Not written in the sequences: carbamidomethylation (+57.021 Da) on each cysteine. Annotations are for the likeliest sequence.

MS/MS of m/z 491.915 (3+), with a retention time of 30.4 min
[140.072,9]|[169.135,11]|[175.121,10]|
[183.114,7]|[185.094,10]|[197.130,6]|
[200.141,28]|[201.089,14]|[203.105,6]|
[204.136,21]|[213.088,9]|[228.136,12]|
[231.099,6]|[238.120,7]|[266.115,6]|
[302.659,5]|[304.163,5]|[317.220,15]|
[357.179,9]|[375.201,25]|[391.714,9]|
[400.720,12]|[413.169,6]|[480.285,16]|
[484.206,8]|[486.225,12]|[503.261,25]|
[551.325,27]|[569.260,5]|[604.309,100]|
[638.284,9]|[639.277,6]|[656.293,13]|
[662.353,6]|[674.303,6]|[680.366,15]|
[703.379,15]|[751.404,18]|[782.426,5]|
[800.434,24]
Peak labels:
175.121 y(1) +R
304.163 y(2) +E
375.201 y(3) +A
503.261 y(4) +Q
604.309 y(5) +T
302.659 y(5)^2+
703.379 y(6) +V
800.434 y(7) +P
400.720 y(7)^2+
228.136 b(2) +NL
357.179 b(3) +E
486.225 b(4) +E
674.303 b(6) +TS
782.426 y(7)-H2O
391.714 y(7)-H2O^2+
569.260 b(5)-H2O
656.293 b(6)-H2O
200.141 a(2)
169.135 internal PV-CO
185.094 internal SP
197.130 internal PV
201.089 internal AE
203.105 internal ET-CO
213.088 internal ET-H2O
231.099 internal ET
Top candidate: NLEETSPVTQAER
Probability: 0.99
Other possibilities: n/a
Elemental formula: C60H100N18O25
Theoretical neutral mass: 1472.7107 Da
Bonds covered: 10 of 12
Protein match: Zinc finger protein 202 (ZNF202, O95125)
Protein positions: 461-473
Organism: Homo sapiens
Neutral mass: 1472.723 Da
Order not fixed by the main ion series: N1-L2, T5-S6

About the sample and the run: Organism: Homo sapiens. Protease for the digest: trypsin. The fragmentation method was HCD.